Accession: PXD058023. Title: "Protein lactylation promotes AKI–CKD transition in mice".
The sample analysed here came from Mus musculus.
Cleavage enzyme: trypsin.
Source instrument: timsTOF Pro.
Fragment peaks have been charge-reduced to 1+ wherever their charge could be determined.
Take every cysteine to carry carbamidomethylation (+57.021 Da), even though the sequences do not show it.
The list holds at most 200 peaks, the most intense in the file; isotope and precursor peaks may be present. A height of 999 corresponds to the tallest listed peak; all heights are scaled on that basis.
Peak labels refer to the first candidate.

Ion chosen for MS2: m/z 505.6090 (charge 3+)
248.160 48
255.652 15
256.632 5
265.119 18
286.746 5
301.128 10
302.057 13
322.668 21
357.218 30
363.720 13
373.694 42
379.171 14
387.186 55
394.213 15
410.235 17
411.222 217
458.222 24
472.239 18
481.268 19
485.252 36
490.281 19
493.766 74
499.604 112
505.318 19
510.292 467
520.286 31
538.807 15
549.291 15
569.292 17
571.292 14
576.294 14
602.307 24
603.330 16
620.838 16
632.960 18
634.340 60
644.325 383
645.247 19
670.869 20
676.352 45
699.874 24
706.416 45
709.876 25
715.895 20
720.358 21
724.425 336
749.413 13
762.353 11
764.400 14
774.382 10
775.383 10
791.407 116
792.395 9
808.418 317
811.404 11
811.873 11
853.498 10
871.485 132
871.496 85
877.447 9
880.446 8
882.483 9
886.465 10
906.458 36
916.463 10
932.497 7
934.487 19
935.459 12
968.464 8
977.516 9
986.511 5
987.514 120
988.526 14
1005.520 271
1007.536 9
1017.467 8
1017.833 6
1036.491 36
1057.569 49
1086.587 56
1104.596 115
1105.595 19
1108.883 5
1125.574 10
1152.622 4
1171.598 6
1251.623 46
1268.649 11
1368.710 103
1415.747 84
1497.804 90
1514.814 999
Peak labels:
* 1514.814 = precursor
* 510.292 = y4
* 644.325 = b6
* 724.425 = y5
* 1005.520 = b8
* 411.222 = y3
* 987.514 = b8-H2O
* 791.407 = b7
* 1104.596 = b9
* 499.604 = precursor-H2O+++
* 1368.710 = b11
* 871.496 = y6
* 1415.747 = y11
* 493.766 = y7++
* 634.340 = b10++
* 1086.587 = b9-H2O
* 1057.569 = y8
* 248.160 = y2
* 676.352 = b11-NH3++
* 706.416 = y5-H2O
* 485.252 = y7-NH3++
* 520.286 = y8-H2O++
* 357.218 = b3
* 699.874 = y11-NH3++
* 322.668 = b6++
* 1105.595 = b9 13C
* 265.119 = internal YT
* 255.652 = y4++
* 988.526 = b8-H2O 13C
* 571.292 = y9-NH3++
* 853.498 = y6-H2O
* 774.382 = b7-NH3
* 986.511 = y7
Possible sequences:
1. VKETADFK(hib)VYTK: good
Chemical formula: C70H111N15O22 | Calculated mass: 1513.8028 Da | Precursor mass error: +1.6 ppm | Matched intensity: 74% | Cleavages seen: 10 of 11 | Protein: Filamin-A (Flna, Q8BTM8) | Taxon: Mus musculus | Precursor neutral mass: 1513.805 Da | Residues the ladder does not order: K2-E3